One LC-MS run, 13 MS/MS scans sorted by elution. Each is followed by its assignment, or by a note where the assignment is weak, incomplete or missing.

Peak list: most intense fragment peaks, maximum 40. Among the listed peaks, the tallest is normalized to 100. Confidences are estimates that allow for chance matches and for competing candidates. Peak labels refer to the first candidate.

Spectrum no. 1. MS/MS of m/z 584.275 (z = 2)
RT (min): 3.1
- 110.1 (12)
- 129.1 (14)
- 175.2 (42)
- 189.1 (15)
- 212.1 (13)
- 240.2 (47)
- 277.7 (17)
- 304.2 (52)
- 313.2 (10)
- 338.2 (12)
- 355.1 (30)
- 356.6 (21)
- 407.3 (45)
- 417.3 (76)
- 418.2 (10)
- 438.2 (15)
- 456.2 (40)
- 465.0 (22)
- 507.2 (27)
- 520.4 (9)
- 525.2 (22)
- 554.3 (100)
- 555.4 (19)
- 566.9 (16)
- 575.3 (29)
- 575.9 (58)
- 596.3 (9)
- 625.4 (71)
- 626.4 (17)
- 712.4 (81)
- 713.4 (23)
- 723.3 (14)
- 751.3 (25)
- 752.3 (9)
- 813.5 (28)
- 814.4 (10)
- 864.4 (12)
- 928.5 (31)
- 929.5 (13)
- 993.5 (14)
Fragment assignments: no assignments
Sequence: no reliable match

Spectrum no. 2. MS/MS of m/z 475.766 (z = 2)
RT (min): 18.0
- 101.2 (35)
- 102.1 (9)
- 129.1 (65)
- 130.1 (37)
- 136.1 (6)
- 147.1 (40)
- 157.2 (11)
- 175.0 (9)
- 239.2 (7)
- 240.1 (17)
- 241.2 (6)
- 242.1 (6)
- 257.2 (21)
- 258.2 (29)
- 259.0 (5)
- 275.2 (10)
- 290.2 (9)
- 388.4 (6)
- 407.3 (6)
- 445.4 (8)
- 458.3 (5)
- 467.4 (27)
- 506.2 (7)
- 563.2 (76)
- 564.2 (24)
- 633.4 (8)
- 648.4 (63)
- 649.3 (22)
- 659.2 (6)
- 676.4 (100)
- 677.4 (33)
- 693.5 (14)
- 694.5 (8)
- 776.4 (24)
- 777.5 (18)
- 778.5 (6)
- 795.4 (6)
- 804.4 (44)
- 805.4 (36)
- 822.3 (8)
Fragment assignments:
- 147.1: y(1)
- 275.2: y(2)
- 388.4: y(3)
- 445.4: y(4)
- 407.3: b(3)
- 506.2: b(4)
- 563.2: b(5)
- 676.4: b(6)
- 804.4: b(7)
- 257.2: y(2)-H2O
- 258.2: y(2)-NH3
- 659.2: b(6)-NH3
- 129.1: a(1)
- 776.4: a(7) or y(7)-H2O
- 564.2: b(5) iso1
- 677.4: b(6) iso1
Sequence: RFCVGLQK
P(correct): 0.99
Other candidates: none close
Protein's organism: Homo sapiens

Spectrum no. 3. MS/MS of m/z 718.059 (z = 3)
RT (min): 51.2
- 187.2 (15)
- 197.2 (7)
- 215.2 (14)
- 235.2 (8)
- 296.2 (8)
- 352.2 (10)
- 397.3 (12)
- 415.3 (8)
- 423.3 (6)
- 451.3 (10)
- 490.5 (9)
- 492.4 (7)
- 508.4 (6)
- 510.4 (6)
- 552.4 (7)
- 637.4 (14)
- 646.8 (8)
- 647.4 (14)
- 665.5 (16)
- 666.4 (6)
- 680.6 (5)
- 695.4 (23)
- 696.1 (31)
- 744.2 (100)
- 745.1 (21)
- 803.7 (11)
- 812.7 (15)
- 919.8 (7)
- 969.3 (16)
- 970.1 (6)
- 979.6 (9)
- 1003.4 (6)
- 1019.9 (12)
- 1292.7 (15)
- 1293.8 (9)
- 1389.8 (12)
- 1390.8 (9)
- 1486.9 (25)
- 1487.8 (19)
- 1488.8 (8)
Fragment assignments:
- 979.6: y(8)
- 1292.7: y(11)
- 1389.8: y(12)
- 695.4: y(12)^2
- 1486.9: y(13)
- 744.2: y(13)^2
- 812.7: y(14)^2
- 919.8: y(16)^2
- 969.3: y(17)^2
- 1019.9: y(18)^2
- 215.2: b(2)
- 415.3: b(4)
- 665.5: b(6)
- 1003.4: b(18)^2
- 803.7: y(14)-H2O^2
- 197.2: b(2)-H2O
- 296.2: b(3)-H2O
- 397.3: b(4)-H2O
- 510.4: b(5)-H2O
- 187.2: a(2)
- 637.4: a(6)
- 490.5: y(8)^2 or y(13)-H2O^3
- 646.8: y(11)^2 or y(17)^3
- 666.4: b(6) iso1
- 1293.8: y(11) iso1
- 1390.8: y(12) iso1
- 1487.8: y(13) iso1
Sequence: LTVTLHPPPTDSTLRPMFK via the M+1 peak
P(correct): 0.90
Other candidates: none close
Protein's organism: Homo sapiens

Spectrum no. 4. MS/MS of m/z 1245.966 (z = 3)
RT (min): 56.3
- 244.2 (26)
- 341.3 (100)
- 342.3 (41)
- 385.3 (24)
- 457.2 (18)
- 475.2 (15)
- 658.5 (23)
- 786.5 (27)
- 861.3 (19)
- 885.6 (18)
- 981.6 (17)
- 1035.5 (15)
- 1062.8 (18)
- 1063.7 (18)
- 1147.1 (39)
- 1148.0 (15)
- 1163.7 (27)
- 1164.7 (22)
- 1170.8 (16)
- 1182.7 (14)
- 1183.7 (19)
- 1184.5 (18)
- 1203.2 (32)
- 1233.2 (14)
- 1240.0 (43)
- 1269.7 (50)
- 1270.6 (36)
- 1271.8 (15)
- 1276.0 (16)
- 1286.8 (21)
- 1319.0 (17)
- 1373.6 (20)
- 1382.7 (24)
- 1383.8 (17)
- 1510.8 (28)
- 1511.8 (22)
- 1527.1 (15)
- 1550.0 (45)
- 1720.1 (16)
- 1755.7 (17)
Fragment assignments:
- 385.3: y(3)
- 658.5: y(6)
- 786.5: y(7)
- 885.6: y(8)
- 1182.7: y(10)
- 1269.7: y(11)
- 1382.7: y(12)
- 1510.8: y(13)
- 475.2: b(8)^2
- 1163.7: b(10)
- 981.6: b(18)^2
- 1233.2: b(22)^2
- 1035.5: y(18)-H2O^2
- 1062.8: b(9) or b(19)^2
- 1164.7: b(10) iso1
- 1270.6: y(11) iso1
- 1383.8: y(12) iso1
- 1511.8: y(13) iso1
Sequence: KPPVFDQHLTPVTVSEGEYVQLSC[Carbamidomethyl]HVQGSEPIR via the M+2 peak
P(correct): 0.90
Other candidates: none close
Protein's organism: Homo sapiens

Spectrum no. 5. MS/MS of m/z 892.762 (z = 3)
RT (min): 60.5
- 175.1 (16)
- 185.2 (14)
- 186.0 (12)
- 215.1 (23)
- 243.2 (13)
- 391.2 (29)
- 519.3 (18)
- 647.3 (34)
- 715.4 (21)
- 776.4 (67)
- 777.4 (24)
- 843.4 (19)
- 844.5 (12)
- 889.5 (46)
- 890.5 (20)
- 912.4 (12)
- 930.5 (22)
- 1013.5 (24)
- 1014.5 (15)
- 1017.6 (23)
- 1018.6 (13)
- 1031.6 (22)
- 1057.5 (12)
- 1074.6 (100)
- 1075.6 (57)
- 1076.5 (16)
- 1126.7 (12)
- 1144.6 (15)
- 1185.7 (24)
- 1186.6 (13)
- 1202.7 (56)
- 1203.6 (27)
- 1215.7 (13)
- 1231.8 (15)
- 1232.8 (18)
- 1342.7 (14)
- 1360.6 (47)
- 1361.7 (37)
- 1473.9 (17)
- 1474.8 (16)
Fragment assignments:
- 175.1: y(1)
- 391.2: y(3)
- 519.3: y(4)
- 647.3: y(5)
- 776.4: y(6)
- 889.5: y(7)
- 1018.6: y(8)
- 1075.6: y(9)
- 1203.6: y(10)
- 243.2: b(2)
- 715.4: b(6)
- 843.4: b(7)
- 930.5: b(8)
- 1031.6: b(9)
- 1144.6: b(10)
- 1360.6: b(12)
- 1473.9: b(13)
- 1057.5: y(9)-H2O
- 1185.7: y(10)-H2O
- 912.4: b(8)-H2O
- 1013.5: b(9)-H2O
- 1126.7: b(10)-H2O
- 1342.7: b(12)-H2O
- 215.1: a(2)
- 777.4: y(6) iso1
- 844.5: b(7) iso1
- 890.5: y(7) iso1
- 1076.5: y(9) iso1
- 1361.7: b(12) iso1
- 1474.8: b(13) iso1
Sequence: EITSHFQSTLTDIQGQ[Deamidated]IEQQSER
P(correct): 0.55
Other candidates: EITSHFQSTLTDIQ[Deamidated]GQIEQQSER (0.20); EITSHFQSTLTDIQGQIEQQSER via the M+1 peak (0.15)
Protein's organism: Homo sapiens

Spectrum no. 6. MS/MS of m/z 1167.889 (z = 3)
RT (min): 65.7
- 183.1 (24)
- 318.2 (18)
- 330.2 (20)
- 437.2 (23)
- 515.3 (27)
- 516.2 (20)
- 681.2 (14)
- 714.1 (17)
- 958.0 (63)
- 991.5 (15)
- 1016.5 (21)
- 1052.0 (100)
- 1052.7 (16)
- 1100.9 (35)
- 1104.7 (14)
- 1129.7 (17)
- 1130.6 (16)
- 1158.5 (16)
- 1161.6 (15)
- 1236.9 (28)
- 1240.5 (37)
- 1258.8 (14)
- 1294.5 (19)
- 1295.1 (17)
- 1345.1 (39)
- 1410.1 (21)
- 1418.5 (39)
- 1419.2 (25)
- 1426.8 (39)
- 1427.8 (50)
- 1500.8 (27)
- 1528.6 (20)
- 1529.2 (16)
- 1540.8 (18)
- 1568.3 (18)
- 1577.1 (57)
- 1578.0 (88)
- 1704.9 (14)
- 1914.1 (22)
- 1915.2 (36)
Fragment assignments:
- 515.3: y(5)
- 1016.5: y(9)
- 1129.7: y(10)
- 1258.8: y(11)
- 1426.8: y(13)
- 1704.9: y(15)
- 1915.2: y(17)
- 1236.9: y(22)^2
- 1294.5: y(23)^2
- 1345.1: y(24)^2
- 1418.5: y(25)^2
- 1528.6: y(27)^2
- 1577.1: y(28)^2
- 1052.0: y(28)^3
- 1100.9: y(29)^3
- 1104.7: y(20)-H2O^2
- 1568.3: y(28)-H2O^2
- 183.1: b(2)-H2O
- 330.2: b(3)-H2O
- 714.1: y(13)^2 or y(19)^3
- 958.0: y(17)^2 or b(25)^3
- 1161.6: precursor-H2O^3
Sequence: VTFPGYFTDSC[Carbamidomethyl]SSHPLYN[Deamidated]PAELEEKDAIGVR via the M+1 peak
P(correct): 0.90
Other candidates: none close
Protein's organism: Homo sapiens

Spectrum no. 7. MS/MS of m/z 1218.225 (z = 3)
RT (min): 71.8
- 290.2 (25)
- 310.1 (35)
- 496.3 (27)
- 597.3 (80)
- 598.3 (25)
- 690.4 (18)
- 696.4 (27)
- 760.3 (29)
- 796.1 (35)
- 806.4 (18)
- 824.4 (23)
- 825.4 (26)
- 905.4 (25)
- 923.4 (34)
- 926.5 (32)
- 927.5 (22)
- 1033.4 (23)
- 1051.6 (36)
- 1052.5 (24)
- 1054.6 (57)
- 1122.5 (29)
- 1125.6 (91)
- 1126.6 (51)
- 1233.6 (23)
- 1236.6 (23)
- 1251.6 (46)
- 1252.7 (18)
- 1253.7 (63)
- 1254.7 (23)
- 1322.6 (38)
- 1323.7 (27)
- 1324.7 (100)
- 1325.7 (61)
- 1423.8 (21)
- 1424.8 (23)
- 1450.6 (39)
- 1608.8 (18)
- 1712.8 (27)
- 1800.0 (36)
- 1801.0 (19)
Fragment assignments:
- 310.1: y(2)
- 496.3: y(3)
- 597.3: y(4)
- 696.4: y(5)
- 825.4: y(6)
- 926.5: y(7)
- 1054.6: y(8)
- 1125.6: y(9)
- 1253.7: y(10)
- 1324.7: y(11)
- 1423.8: y(12)
- 1712.8: y(14)
- 1800.0: y(15)
- 824.4: b(7)
- 923.4: b(8)
- 1051.6: b(9)
- 1122.5: b(10)
- 1251.6: b(11)
- 1322.6: b(12)
- 690.4: b(13)^2
- 1450.6: b(14)
- 1608.8: b(16)
- 1236.6: y(10)-NH3
- 806.4: b(7)-H2O
- 905.4: b(8)-H2O
- 1233.6: b(11)-H2O
- 796.1: b(16)-H2O^2
- 598.3: y(4) iso1
- 927.5: y(7) iso1
- 1052.5: b(9) iso1
- 1126.6: y(9) iso1
- 1252.7: b(11) iso1
- 1254.7: y(10) iso1
- 1323.7: b(12) iso1
- 1325.7: y(11) iso1
- 1424.8: y(12) iso1
- 1801.0: y(15) iso1
Sequence: EQSVHNEVQAEAGASAMLSC[Carbamidomethyl]EVAQAQTEVTWYK via the M+1 peak
P(correct): 0.75
Other candidates: none close

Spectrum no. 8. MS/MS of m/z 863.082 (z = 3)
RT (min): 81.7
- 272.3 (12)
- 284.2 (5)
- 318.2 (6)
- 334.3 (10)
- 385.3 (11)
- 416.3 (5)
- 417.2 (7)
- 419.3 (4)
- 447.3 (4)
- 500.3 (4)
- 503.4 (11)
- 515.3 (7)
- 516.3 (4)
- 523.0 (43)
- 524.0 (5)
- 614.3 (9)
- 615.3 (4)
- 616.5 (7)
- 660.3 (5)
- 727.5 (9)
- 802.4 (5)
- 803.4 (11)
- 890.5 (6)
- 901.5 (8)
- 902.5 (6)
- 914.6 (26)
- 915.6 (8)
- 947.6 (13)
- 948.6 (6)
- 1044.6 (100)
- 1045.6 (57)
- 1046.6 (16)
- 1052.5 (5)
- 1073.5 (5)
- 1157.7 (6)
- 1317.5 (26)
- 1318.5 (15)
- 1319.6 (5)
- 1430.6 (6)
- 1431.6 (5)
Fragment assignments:
- 272.3: y(2)
- 385.3: y(3)
- 500.3: y(4)
- 614.3: y(5)
- 727.5: y(6)
- 890.5: y(7)
- 947.6: y(8)
- 1044.6: y(9)
- 523.0: y(9)^2
- 1157.7: y(10)
- 416.3: b(5)
- 515.3: b(6)
- 802.4: b(9)
- 901.5: b(10)
- 1073.5: b(12)
- 1317.5: b(14)
- 1430.6: b(15)
- 615.3: y(5) iso1
- 948.6: y(8) iso1
- 1045.6: y(9) iso1
- 1318.5: b(14) iso1
- 1431.6: b(15) iso1
Sequence: TGAGEVN[Deamidated]GDVGDEDLLPGYLNDIPR
P(correct): 0.85
Other candidates: none close
Protein's organism: Homo sapiens

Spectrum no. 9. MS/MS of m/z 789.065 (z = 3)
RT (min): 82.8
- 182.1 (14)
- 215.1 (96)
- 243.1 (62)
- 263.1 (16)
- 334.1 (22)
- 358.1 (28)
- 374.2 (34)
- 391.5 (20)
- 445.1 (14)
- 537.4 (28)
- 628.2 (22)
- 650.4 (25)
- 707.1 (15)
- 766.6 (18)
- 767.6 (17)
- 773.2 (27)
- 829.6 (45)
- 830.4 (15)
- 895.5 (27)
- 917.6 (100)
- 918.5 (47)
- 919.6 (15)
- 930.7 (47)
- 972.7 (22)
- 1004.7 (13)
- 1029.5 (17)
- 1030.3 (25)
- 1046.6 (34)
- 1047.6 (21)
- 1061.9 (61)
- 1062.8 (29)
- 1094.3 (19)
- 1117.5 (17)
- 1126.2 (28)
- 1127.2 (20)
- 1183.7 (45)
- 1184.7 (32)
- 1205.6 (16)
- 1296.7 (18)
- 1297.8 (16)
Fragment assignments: no assignments
Sequence: no reliable match

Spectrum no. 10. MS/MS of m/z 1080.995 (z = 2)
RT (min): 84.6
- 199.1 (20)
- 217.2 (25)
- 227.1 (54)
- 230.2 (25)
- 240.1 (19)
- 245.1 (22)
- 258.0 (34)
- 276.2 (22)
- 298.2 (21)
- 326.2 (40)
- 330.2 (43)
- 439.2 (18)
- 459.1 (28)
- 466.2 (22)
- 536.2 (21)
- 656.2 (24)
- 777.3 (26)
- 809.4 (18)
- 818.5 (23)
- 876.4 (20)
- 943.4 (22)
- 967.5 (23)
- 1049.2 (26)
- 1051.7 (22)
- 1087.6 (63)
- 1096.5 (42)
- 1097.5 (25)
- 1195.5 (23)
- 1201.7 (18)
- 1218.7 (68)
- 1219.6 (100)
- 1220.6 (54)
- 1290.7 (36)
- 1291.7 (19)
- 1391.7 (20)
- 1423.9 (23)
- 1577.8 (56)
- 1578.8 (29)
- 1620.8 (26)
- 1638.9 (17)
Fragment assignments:
- 276.2: y(2)
- 777.3: y(6)
- 876.4: y(7)
- 1096.5: y(9)
- 1195.5: y(10)
- 1423.9: y(12)
- 1638.9: y(15)
- 245.1: b(2)
- 1620.8: y(15)-H2O
- 227.1: b(2)-H2O
- 217.2: a(2)
- 1097.5: y(9) iso1
Sequence: PM[Oxidation]YDGGTDIVGYVLEMQEK
P(correct): 0.60
Other candidates: P[Oxidation]MYDGGTDIVGYVLEMQEK (0.30)
Protein's organism: Homo sapiens

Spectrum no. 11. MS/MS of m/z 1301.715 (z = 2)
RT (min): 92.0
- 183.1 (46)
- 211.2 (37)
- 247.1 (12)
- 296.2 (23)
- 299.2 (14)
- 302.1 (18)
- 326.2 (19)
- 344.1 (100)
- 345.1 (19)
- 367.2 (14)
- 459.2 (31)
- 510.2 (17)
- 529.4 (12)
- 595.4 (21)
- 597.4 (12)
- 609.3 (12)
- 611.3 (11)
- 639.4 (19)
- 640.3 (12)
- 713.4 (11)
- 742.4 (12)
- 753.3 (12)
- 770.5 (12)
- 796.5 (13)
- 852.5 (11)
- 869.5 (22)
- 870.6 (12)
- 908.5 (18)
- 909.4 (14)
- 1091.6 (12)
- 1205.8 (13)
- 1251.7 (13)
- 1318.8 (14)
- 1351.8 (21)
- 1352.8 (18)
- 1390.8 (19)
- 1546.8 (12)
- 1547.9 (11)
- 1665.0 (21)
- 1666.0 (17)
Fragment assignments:
- 247.1: y(2)
- 344.1: y(3)
- 459.2: y(4)
- 742.4: y(7)
- 1251.7: y(12)
- 302.1: b(3)
- 529.4: b(5)
- 713.4: b(7)
- 770.5: b(8)
- 869.5: b(9)
- 1351.8: b(14)
- 1665.0: b(17)
- 326.2: y(3)-H2O
- 753.3: b(8)-NH3
- 852.5: b(9)-NH3
- 908.5: b(10)-H2O
- 870.6: b(9) iso1
- 1352.8: b(14) iso1
- 1666.0: b(17) iso1
Sequence: VMAINLAGVGKPSLPSEPVVALDPID
P(correct): 0.90
Other candidates: none close
Protein's organism: Homo sapiens

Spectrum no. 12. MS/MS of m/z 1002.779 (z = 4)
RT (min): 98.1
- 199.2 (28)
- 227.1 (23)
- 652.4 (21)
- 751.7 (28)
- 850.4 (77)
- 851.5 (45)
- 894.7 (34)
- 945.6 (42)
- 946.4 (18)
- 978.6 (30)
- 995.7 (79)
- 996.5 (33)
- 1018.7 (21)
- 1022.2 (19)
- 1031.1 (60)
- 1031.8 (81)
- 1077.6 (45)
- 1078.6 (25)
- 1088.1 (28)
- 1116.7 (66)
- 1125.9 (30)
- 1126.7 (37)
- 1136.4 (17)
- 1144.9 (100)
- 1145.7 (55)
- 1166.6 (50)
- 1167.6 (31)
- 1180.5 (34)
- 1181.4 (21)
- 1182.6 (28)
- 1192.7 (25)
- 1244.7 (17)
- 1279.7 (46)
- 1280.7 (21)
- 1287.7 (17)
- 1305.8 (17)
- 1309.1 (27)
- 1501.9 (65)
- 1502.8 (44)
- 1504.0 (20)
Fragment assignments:
- 850.4: y(7)
- 978.6: y(8)
- 1077.6: y(9)
- 1192.7: y(10)
- 1305.8: y(11)
- 1501.9: y(13)
- 751.7: y(13)^2
- 894.7: y(16)^2
- 995.7: y(18)^2
- 1031.1: y(19)^2
- 1088.1: y(20)^2
- 1144.9: y(22)^2
- 1180.5: y(23)^2
- 1309.1: y(25)^2
- 227.1: b(2)
- 1166.6: b(10)
- 1279.7: b(11)
- 1287.7: y(11)-H2O
- 1022.2: y(19)-H2O^2
- 199.2: a(2)
- 851.5: y(7) iso1
- 1078.6: y(9) iso1
- 1167.6: b(10) iso1
- 1280.7: b(11) iso1
- 1502.8: y(13) iso1
Sequence: LLYECNPVAYIIEQAGGLATTGTQPVLDVKPEAIHQR
P(correct): 0.90
Other candidates: none close
Protein's organism: Homo sapiens

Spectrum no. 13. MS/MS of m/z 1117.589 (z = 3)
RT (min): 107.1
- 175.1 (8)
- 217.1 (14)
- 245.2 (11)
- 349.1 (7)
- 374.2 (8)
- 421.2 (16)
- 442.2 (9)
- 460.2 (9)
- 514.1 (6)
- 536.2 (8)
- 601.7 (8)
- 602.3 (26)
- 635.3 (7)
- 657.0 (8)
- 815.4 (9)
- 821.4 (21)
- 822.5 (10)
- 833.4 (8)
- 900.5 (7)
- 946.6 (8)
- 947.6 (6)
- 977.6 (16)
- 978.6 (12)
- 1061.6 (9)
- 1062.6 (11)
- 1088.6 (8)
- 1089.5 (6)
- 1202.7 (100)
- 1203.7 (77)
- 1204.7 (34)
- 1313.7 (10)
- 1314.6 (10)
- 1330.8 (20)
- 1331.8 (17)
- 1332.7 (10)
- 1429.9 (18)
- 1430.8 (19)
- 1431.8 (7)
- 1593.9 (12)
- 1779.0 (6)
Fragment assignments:
- 175.1: y(1)
- 421.2: y(3)
- 536.2: y(4)
- 635.3: y(5)
- 821.4: y(7)
- 977.6: y(9)
- 1203.7: y(11)
- 602.3: y(11)^2
- 1331.8: y(12)
- 1430.8: y(13)
- 1593.9: y(14)
- 1779.0: y(16)
- 1202.7: y(22)^2
- 245.2: b(2)
- 460.2: b(4)
- 833.4: b(7)
- 946.6: b(8)
- 1061.6: b(9)
- 1313.7: y(12)-H2O
- 442.2: b(4)-H2O
- 217.1: a(2)
- 1330.8: a(12)
- 815.4: b(7)-H2O or b(15)^2
- 822.5: y(7) iso1
- 978.6: y(9) iso1
- 1204.7: y(11) iso1
- 1332.7: y(12) iso1
Sequence: MLSQPYLLDPSITLGQYVQPQ[Deamidated]GVSVVDFVR
P(correct): 0.75
Other candidates: MLSQPYLLDPSITLGQYVQPQGVSVVDFVR via the M+1 peak (0.10); MLSQPYLLDPSITLGQYVQ[Deamidated]PQGVSVVDFVR (0.05)
Protein's organism: Homo sapiens

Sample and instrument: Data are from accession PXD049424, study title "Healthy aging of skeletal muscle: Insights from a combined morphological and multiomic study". The sample derives from Homo sapiens. Label-free proteomic profiling of healthy human skeletal muscle biopsies from two groups, to describe molecular differences in muscle under physiological conditions. The proteomes of the two groups were compared as part of a combined morphological, transcriptomic and proteomic study. Sample details: material: skeletal muscle biopsy; clinical group: healthy (no neuromuscular disorder); extract: whole tissue protein lysate, tryptic digest. Digested with trypsin. MS instrument: Orbitrap Fusion Lumos | fragmentation: HCD. Fragment masses are of low resolution, good to about 0.5 m/z.